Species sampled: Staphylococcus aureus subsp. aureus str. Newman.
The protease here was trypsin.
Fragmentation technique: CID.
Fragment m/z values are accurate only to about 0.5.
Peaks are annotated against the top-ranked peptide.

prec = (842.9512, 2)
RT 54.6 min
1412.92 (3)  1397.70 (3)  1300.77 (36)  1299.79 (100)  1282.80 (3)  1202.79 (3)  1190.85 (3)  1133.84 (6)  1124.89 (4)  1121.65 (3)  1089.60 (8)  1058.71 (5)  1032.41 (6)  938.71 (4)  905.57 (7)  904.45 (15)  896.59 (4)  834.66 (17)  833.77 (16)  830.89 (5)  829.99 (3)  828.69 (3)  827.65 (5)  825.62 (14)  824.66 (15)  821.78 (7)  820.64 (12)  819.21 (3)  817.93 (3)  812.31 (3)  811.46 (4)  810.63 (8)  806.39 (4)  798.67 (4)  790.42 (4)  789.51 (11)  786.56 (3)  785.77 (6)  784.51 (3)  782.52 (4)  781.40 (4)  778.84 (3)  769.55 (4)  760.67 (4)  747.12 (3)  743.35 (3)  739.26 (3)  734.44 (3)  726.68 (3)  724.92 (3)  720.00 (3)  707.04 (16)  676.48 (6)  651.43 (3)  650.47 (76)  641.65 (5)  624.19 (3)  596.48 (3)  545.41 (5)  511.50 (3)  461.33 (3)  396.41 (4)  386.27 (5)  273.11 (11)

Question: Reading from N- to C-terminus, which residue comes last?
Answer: Arginine [R].

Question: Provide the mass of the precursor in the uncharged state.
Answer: 1683.888 Da, i.e. (m/z − 1.00728) × 2.

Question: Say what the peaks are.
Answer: {"1299.79": "y11+", "650.47": "y11++", "1300.77": "y11+ M+1", "833.77": "prec-H2O++", "707.04": "y12++", "904.45": "y8+", "273.11": "b3+", "789.51": "y7+", "1089.60": "y9+", "905.57": "y8+ M+1", "676.48": "y6+", "386.27": "b4+", "545.41": "y9++", "896.59": "b8+", "790.42": "y7+ M+1", "781.40": "b7+", "461.33": "y4+", "1282.80": "y11-NH3+", "1412.92": "y12+", "596.48": "b6+", "1202.79": "y10+"}

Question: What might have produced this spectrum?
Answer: NSAIPLK(+57.02)DLTNTNAR
Est. probability: 0.90
Alternative assignments: none close

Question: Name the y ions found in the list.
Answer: y4, y6, y7, y8, y9, y10, y11 and y12.

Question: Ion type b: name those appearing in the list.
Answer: b3, b4, b6, b7 and b8.

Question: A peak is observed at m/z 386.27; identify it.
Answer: mz=386.27; ion=b4+; description=the first 4 residues (NSAI), charge 1+

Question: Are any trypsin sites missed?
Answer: No site was missed.